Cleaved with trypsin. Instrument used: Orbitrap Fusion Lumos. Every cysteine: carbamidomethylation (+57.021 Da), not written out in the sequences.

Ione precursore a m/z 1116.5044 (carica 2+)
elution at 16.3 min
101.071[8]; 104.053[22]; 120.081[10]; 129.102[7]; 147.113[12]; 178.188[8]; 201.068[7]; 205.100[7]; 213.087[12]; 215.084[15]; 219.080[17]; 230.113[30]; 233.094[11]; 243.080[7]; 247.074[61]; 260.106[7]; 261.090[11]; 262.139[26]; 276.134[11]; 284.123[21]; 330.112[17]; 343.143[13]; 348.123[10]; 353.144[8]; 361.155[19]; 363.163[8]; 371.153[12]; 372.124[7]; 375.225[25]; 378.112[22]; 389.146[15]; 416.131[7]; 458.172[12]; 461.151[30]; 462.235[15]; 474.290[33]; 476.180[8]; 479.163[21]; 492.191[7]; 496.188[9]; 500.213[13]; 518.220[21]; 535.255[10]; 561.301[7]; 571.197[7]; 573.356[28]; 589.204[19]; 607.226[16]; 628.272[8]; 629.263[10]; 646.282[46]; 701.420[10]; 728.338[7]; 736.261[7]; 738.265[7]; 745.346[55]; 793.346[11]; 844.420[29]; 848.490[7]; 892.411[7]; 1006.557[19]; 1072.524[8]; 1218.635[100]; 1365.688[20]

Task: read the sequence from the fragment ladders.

The neutral mass of the precursor (m/z 1116.5044, 2+) is 2230.994 Da.

Starting from water plus a proton (19.018), the y series reads from the C-terminus:
y1 147.113: +128.095 = K
y2 262.139: +115.026 = D
y3 375.225: +113.086 = L/I
y4 474.290: +99.065 = V
y5 573.356: +99.066 = V
y6 701.420: +128.064 = Q
y7 848.490: +147.070 = F
y9 1006.557: +158.067 = a gap that may be A + S, or G + T (this step gives no order)
y11 1218.635: +212.078 = a gap that may be D + P (this step gives no order)
y12 1365.688: +147.053 = F
From the last y ion to the whole peptide (MH+): 866.31 = a gap that this step does not resolve

b ladder (N-terminus first), start = proton (1.007):
b2 247.074: +246.067 = a gap that may be D + M (this step gives no order)
b3 378.112: +131.038 = M
b4 479.163: +101.051 = T
b5 607.226: +128.063 = Q
b6 738.265: +131.039 = M

Joining the ladders at b 738.265 and y 1365.688: 129.06 = E

From these steps alone: <gap 246.067>MTQMEF<gap 212.078><gap 158.067>FQVVLDK. I and L are not distinguished.

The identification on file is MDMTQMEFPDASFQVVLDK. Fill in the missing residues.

MD weighs 246.067, for the gap of 246.067.
PD weighs 212.080, for the gap of 212.078.
AS weighs 158.069, for the gap of 158.067.
Its calculated mass is 2230.995 Da, and the precursor gives 2230.994.

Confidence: very strong
Fragment ions: 147.113 = y1; 262.139 = y2; 375.225 = y3; 474.290 = y4; 573.356 = y5; 701.420 = y6; 848.490 = y7; 1006.557 = y9; 561.301 = y10^2+; 1218.635 = y11; 1365.688 = y12; 247.074 = b2; 378.112 = b3; 479.163 = b4; 607.226 = b5; 738.265 = b6; 129.102 = y1-H2O; 461.151 = b4-H2O; 589.204 = b5-H2O; 219.080 = a2; 205.100 = internal MT-CO; 213.087 = internal PD; 215.084 = internal MT-H2O; 230.113 = internal TQ; 233.094 = internal MT; 243.080 = internal ME-H2O; 260.106 = internal QM; 261.090 = internal ME; 276.134 = internal FQ; 284.123 = internal PDA; 330.112 = internal DMT-H2O; 343.143 = internal MTQ-H2O; 348.123 = internal DMT; 361.155 = internal MTQ; 363.163 = internal SFQ; 371.153 = internal PDAS; 389.146 = internal QME; 462.235 = internal SFQV; 476.180 = internal DMTQ; 492.191 = internal MTQM; 646.282 = internal PDASFQ; 101.071 = imm(Q); 104.053 = imm(M); 120.081 = imm(F)